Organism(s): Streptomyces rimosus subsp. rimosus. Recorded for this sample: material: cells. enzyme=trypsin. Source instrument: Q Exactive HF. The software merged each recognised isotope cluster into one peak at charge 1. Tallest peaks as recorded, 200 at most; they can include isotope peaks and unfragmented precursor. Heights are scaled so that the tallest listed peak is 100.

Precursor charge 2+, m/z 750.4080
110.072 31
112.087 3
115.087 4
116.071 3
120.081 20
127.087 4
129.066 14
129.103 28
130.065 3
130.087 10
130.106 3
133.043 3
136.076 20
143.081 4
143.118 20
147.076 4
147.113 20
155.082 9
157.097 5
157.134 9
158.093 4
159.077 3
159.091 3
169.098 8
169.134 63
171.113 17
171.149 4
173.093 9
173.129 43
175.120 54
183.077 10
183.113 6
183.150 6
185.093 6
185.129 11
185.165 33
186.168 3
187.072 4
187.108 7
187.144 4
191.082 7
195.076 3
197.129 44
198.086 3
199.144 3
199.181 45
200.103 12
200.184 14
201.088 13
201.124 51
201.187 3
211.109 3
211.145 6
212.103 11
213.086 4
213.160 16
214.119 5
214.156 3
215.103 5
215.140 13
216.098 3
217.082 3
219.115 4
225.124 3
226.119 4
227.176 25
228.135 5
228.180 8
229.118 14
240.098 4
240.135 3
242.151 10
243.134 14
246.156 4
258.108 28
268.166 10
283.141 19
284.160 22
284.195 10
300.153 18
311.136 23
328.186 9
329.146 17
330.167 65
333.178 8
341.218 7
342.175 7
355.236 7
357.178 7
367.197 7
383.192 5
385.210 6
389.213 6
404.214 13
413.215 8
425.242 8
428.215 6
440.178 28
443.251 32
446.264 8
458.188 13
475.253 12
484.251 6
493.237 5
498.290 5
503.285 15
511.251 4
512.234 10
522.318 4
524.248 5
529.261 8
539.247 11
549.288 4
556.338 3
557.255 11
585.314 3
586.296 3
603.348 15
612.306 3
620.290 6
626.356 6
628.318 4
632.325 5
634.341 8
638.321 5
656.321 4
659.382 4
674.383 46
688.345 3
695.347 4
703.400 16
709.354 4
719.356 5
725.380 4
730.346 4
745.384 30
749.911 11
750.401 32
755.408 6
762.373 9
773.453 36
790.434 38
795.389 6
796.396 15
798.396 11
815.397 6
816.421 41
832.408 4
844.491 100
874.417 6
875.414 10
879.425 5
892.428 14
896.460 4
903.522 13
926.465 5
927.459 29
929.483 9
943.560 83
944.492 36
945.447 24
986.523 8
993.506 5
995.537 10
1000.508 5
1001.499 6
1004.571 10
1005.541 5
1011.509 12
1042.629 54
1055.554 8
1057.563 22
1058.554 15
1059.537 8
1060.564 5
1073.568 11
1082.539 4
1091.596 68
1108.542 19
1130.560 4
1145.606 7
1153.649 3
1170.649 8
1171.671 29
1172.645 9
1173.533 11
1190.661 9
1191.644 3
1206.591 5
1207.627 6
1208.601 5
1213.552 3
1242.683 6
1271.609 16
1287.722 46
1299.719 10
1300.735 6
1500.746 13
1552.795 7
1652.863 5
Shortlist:
#1 EAGAEVVAVATIVDR (very high, 99%)
PTMs: none; Molecular formula: C64H110N18O23; Calculated mass: 1498.7991 Da; Bonds covered: 11 of 14; Residues the ladder does not order: E1-A2, T11-I12, V13-D14
Peak assignments:
  112.087 imm. R-NH3
  158.093 y1-NH3
  173.093 a2
  175.120 y1
  183.077 b2-H2O
  200.103 int(AGA)
  201.088 b2
  240.098 b3-H2O
  242.151 int(AVA)
  258.108 b3
  311.136 b4-H2O
  328.186 int(EVV)
  329.146 b4
  341.218 int(VAVA)
  357.178 int(GAEV)
  389.213 y3
  440.178 b5-H2O
  458.188 b5
  529.261 a6
  539.247 b6-H2O
  557.255 b6
  603.348 y5
  638.321 b7-H2O
  656.321 b7
  674.383 y6
  709.354 b8-H2O
  773.453 y7
  844.491 y8
  943.560 y9
  1042.629 y10
  1171.671 y11
  1299.719 y13